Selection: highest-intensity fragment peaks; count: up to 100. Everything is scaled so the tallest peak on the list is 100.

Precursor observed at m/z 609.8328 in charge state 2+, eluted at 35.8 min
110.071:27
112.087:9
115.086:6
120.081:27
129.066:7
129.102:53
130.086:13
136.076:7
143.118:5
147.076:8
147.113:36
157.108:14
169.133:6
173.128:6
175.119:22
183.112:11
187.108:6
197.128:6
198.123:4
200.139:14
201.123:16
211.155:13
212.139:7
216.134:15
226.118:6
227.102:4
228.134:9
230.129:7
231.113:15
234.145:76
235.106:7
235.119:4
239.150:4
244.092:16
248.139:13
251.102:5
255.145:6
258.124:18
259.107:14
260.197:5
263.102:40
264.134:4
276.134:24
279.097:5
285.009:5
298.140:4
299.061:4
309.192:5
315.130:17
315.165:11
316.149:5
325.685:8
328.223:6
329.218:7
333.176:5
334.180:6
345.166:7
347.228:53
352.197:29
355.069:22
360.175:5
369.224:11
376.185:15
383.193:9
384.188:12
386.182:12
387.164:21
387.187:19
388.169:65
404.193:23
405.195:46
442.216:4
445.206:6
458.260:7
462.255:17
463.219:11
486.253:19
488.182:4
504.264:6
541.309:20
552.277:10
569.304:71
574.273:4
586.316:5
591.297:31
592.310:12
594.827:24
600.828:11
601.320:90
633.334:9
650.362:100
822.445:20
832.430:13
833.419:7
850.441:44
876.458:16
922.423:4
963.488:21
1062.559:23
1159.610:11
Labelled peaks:
ion	m/z
R-NH3 immonium	112.087
y(1)-H2O	157.108
y(1)	175.119
b(2)-NH3	239.150
y(2)-NH3	255.145
y(6) 2+	325.685
y(3)-NH3	352.197
y(3)	369.224
a(5)	541.309
b(5)-NH3	552.277
b(5)	569.304
precursor-H2O 2+	600.828
precursor-NH3 2+	601.320
y(6)-NH3	633.334
y(6)	650.362
a(8)	822.445
b(8)-H2O	832.430
b(8)-NH3	833.419
b(8)	850.441
y(8)	876.458
y(9)	963.488
y(10)	1062.559
First choice: RVSPEPPSPPR [0.99]
Formula: C53H87N17O16
Monoisotopic mass: 1217.6517 Da
Intensity explained: 33%
Bonds covered: 6 of 10
Precursor neutral mass: 1217.651 Da

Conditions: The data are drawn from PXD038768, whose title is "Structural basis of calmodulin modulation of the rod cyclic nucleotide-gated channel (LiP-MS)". The specimen is from Bos taurus. Experimental condition: material: rod outer segment membranes. Proteins were proteolysed with trypsin. How were the spectra acquired? On Orbitrap Exploris 480, using HCD.